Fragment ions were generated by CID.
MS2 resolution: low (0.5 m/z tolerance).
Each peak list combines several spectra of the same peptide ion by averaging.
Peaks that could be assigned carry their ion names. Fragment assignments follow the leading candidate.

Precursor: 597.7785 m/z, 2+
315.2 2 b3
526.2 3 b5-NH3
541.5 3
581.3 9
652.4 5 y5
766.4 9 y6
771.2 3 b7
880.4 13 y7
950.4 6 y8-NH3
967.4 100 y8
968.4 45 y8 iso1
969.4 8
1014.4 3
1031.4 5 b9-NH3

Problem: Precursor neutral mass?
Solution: 1193.542 Da, from (m/z − 1.00728) × 2.

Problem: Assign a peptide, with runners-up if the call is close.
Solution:
* NISNNNNNYK | 99%

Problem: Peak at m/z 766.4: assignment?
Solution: The m/z 766.4 peak is y6, meaning the last 6 residues (NNNNYK), charge 1+.

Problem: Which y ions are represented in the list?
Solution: y5, y6, y7 and y8.

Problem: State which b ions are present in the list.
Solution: b3 and b7.